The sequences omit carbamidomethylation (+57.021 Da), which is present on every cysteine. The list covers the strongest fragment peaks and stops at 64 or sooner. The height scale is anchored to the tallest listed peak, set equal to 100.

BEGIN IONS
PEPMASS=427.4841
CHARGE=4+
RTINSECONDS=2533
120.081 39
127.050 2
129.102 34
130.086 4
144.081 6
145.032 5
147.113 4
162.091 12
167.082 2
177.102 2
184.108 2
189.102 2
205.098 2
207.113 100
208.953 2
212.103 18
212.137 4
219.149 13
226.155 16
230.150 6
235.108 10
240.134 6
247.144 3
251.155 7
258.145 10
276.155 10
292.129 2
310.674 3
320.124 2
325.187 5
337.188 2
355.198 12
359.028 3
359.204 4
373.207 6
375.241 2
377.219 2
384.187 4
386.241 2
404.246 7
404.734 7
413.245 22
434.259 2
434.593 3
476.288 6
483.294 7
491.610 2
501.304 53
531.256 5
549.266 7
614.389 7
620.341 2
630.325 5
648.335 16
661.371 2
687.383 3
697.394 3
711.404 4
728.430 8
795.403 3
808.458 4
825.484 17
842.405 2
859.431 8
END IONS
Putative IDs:
#1 SFGDTKFVPNLPKEK (near certain)
Chemical formula: C79H123N19O23
Calculated monoisotopic mass: 1705.9039 Da
Precursor mass error: +2.0 ppm
Intensity explained: 80%
Bond coverage: 10 of 14
Neutral mass: 1705.907 Da
Order not shown by the fragments: S1-F2, T5-V8
Assigned peaks: 207.113 is a2, 501.304 is y4, 120.081 is F immonium, 129.102 is y1-H2O, 413.245 is y7++, 212.103 is internal PN, 825.484 is y7, 226.155 is internal PK, 219.149 is internal FV-CO, 355.198 is internal PKE, 258.145 is y2-H2O, 235.108 is b2, 276.155 is y2, 728.430 is y6, 404.734 is y7-NH3++, 483.294 is y4-H2O, 404.246 is y3, 251.155 is y4++, 614.389 is y5, 476.288 is internal TKFV, 230.150 is internal TK, 325.187 is internal PNL, 147.113 is y1, 130.086 is y1-NH3, 711.404 is y6-NH3, 808.458 is y7-NH3, 212.137 is internal TK-H2O, 247.144 is internal FV, 434.593 is y11+++ isotope, 320.124 is internal FGD, 386.241 is y3-H2O, 377.219 is internal TKF, 434.259 is y11+++, 292.129 is b3, 205.098 is internal FG, 337.188 is internal PKE-H2O, 375.241 is internal KFV, 491.610 is y13+++, 184.108 is internal PN-CO, 177.102 is internal FG-CO

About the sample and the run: Organism of origin: Homo sapiens. Digestion was done with trypsin. The spectra were recorded with HCD fragmentation.